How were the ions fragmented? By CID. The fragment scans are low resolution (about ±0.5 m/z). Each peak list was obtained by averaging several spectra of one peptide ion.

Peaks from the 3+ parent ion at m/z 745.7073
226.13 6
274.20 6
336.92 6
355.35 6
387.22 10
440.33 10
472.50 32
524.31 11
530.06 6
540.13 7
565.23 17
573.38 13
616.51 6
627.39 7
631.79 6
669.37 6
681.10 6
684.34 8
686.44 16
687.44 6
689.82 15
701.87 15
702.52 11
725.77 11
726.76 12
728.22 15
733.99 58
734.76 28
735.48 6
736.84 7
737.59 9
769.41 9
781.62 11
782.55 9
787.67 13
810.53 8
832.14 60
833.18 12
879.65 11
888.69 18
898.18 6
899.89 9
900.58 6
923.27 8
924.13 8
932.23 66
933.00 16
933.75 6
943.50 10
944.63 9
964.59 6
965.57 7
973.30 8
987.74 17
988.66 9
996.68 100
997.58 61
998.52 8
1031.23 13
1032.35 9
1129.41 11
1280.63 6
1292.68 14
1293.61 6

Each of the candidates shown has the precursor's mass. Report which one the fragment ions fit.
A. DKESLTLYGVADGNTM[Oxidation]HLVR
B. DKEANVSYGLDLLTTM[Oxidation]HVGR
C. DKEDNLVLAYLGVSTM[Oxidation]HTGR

Candidate A.

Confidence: very high
Peak assignments: 226.13 is b2-H2O, 274.20 is y2, 355.35 is b3-H2O, 387.22 is y3, 472.50 is y8 2+, 524.31 is y4, 530.06 is y9 2+, 565.23 is y10 2+, 573.38 is b5, 769.41 is b7-H2O, 781.62 is y14 2+, 832.14 is y15 2+, 879.65 is y16-H2O 2+, 888.69 is y16 2+, 932.23 is y17 2+, 943.50 is y8, 987.74 is y18-H2O 2+, 996.68 is y18 2+, 1031.23 is b19 2+, 1129.41 is y10, 1292.68 is b12, 1293.61 is b12 isotope